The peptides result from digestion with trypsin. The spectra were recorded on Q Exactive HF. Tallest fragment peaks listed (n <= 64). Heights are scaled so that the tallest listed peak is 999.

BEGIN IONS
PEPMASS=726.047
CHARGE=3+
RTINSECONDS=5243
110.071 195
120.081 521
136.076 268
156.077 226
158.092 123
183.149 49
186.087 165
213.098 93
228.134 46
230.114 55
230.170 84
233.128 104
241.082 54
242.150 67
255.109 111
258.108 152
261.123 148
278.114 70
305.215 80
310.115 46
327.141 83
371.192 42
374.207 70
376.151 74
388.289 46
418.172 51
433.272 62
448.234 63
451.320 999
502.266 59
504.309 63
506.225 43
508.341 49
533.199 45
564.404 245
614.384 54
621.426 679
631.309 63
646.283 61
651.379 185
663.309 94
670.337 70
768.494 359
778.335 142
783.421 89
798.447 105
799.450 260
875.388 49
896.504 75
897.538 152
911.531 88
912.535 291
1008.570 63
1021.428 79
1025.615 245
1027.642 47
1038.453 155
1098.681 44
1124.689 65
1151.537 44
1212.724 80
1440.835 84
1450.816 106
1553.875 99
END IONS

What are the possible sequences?
NASYNLDPYIQEFGIK[TMTpro] [99%]

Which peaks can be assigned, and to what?
451.320: y1
621.426: y3
120.081: imm F
768.494: y4
136.076: imm Y
564.404: y2
651.379: y8++
186.087: b2
1038.453: b9
258.108: internal-QE
897.538: y5
261.123: internal-PY
778.335: b7
158.092: a2
255.109: b3-H2O
233.128: internal-PY-CO
663.309: b6
305.215: tag ion
1021.428: b9-NH3
376.151: internal-DPY
278.114: internal-YN
374.207: internal-PYI
242.150: internal-IQ
631.309: internal-PYIQE
1008.570: y6-NH3
646.283: b6-NH3
502.266: internal-PYIQ
230.114: internal-QE-CO
418.172: b4-H2O
875.388: b8
228.134: internal-NL
533.199: b5-NH3
1151.537: b10
506.225: internal-YNLD
371.192: internal-IQE

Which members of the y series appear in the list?
y1, y2, y3, y4, y5 and y8.

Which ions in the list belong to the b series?
b2, b6, b7, b8, b9 and b10.

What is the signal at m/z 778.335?
m/z 778.335, ion b7, the first 7 residues (NASYNLD), charge 1+.

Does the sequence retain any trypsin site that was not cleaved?
Zero.